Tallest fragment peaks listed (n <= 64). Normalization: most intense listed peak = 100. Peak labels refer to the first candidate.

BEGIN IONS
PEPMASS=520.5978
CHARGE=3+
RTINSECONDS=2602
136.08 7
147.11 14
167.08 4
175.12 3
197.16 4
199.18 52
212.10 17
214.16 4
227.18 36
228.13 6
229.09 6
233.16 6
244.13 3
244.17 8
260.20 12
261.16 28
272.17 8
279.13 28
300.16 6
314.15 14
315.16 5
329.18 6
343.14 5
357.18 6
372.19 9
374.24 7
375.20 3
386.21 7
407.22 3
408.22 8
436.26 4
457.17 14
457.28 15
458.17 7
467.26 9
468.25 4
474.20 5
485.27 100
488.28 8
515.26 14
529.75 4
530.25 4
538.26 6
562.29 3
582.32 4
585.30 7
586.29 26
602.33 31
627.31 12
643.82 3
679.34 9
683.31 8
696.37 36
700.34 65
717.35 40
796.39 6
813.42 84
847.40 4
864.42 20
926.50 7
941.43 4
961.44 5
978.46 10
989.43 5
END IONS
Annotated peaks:
| m/z | ion |
|---|---|
| 147.11 | y1 |
| 260.20 | y2 |
| 374.24 | y3 |
| 488.28 | y4 |
| 602.33 | y5 |
| 717.35 | y6 |
| 864.42 | y7 |
| 978.46 | y8 |
| 538.26 | y9 2+ |
| 372.19 | b4 |
| 485.27 | b5 |
| 582.32 | b6 |
| 696.37 | b7 |
| 585.30 | y5-NH3 |
| 847.40 | y7-NH3 |
| 961.44 | y8-NH3 |
| 529.75 | y9-NH3 2+ |
| 586.29 | y10-NH3 2+ |
| 467.26 | b5-H2O |
| 679.34 | b7-NH3 |
| 941.43 | b9-NH3 |
| 457.28 | a5 |
| 212.10 | int PN |
| 228.13 | int NI |
| 229.09 | int NN |
| 300.16 | int EGL |
| 343.14 | int NNN |
| 357.18 | int GEGL |
| 474.20 | int PNFD |
| 530.25 | y9-NH3 2+ isotope |
Proposed peptides:
- KGEGLPNFDNNNIK (confidence 99%)
Mods: none
Theoretical neutral mass: 1558.7740 Da
Source protein: DnaJ homolog subfamily B member 11 (DNAJB11, Q9UBS4)
Protein's organism: Homo sapiens
Neutral mass: 1558.772 Da

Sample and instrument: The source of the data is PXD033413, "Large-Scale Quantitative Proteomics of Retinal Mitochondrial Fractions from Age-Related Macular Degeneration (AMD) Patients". Organism(s): Homo sapiens. Recorded for this sample: material: retinal pigment epithelium, organelle-enriched fraction; clinical group: early AMD (Minnesota Grading System stage 2). Peptides were generated by digestion with trypsin. Instrument: Orbitrap Fusion Lumos.